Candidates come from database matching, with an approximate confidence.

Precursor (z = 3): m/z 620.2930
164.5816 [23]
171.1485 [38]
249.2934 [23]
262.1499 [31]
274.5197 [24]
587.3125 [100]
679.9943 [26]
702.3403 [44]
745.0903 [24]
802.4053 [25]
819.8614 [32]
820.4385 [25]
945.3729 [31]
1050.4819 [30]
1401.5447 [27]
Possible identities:
- QNSEELEDLVDPLDSR (0.90)
PTMs: none | Molecular formula: C76H123N21O33 | Theoretical neutral mass: 1857.8592 Da | Precursor mass error: -1.1 ppm | Cleavages seen: 4 of 15 | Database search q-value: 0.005 | Protein match: Origin recognition complex subunit 1 (orc-1, Q9XX17) | Protein positions: 231-246 | Species: Caenorhabditis elegans | Precursor neutral mass: 1857.857 Da | Order not shown by the fragments: Q1-D8, L9-V10, P12-D14, S15-R16
Interpreted peaks:
262.1499,y2
587.3125,y5
702.3403,y6
945.3729,b8

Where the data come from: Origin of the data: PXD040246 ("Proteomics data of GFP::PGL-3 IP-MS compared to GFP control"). The sample analysed here came from Caenorhabditis elegans. Conditions of this sample: material: embryos; treatment: heat stress (26 °C); extract: GFP-Trap immunoprecipitation. The proteins had been digested by trypsin. Mass spectrometer: Orbitrap Exploris 480. Fragmentation method: HCD.